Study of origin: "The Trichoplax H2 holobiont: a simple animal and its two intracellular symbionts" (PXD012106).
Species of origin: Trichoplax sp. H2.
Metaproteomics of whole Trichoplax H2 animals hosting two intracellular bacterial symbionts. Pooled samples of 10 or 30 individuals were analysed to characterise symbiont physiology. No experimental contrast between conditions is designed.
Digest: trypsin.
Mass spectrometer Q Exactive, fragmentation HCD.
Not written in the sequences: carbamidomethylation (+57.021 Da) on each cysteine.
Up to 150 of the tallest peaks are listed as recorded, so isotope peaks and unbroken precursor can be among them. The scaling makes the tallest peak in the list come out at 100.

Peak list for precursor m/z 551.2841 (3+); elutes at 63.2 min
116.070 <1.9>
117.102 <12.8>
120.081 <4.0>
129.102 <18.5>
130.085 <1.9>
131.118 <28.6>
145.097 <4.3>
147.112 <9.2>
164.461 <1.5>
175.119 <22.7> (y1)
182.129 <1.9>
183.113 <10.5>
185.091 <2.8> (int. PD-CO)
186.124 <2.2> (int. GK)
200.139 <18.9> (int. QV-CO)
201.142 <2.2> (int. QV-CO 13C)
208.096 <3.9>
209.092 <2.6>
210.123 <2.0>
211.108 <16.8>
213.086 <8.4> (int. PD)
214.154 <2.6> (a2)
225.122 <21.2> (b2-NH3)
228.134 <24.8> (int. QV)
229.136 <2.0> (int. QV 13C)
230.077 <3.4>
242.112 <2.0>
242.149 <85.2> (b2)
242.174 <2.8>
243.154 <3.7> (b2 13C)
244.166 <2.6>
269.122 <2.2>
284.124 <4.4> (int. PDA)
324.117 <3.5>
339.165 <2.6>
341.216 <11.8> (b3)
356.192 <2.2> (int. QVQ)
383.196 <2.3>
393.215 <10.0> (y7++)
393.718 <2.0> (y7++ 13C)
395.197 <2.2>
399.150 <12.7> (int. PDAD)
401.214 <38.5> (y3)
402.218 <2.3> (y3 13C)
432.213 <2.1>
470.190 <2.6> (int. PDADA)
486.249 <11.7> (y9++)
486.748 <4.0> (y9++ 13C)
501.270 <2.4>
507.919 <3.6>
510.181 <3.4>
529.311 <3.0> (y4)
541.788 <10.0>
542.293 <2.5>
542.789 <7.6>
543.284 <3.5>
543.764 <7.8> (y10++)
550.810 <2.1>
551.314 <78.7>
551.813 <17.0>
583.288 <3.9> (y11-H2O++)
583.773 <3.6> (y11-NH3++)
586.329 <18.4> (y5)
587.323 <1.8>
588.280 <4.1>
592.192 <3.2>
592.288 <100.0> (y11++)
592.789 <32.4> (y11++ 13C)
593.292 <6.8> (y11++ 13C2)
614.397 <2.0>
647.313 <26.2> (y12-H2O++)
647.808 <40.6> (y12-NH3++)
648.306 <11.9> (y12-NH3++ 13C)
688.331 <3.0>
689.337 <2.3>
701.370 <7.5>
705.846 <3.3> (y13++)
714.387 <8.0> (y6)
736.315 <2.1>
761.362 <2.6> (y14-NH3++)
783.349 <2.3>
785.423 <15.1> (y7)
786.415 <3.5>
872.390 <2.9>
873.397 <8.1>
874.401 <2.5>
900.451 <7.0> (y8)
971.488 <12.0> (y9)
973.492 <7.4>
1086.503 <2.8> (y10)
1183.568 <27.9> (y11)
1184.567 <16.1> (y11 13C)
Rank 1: IQVQPDADAQGKPER (99%)
Chemical formula: C69H114N22O25
Error: -1.3 ppm
Backbone bonds with an ion: 12 of 14
Source protein: K Homology domain-containing protein (TRIADDRAFT_53440, B3RP85)
Location: 144-158
Observed mass: 1650.830 Da